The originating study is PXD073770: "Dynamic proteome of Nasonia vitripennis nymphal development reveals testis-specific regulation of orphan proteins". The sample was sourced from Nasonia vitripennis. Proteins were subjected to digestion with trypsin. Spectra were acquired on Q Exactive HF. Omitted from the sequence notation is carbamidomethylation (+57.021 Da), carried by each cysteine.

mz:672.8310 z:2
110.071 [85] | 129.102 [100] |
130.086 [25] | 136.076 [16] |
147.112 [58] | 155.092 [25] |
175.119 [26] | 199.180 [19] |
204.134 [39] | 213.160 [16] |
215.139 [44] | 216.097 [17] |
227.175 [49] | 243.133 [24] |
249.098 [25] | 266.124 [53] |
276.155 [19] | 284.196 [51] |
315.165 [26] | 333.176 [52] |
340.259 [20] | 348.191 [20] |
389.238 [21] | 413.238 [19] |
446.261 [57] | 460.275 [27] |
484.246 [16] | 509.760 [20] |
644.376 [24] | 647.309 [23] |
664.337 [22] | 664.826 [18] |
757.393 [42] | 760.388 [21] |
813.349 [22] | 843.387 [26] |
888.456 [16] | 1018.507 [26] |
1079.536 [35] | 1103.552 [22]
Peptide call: HQAFEAEIASNK
Confidence: 90%
Modifications: none | Elemental formula: C58H89N17O20 | Matched intensity: 34% | Bonds covered: 4 of 11 | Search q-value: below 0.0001 | Neutral mass: 1343.647 Da
What each peak is: 110.071 imm(H); 129.102 y1-H2O; 130.086 y1-NH3; 147.112 y1; 249.098 b2-NH3; 266.124 b2; 348.191 y3; 813.349 b7; 1079.536 y10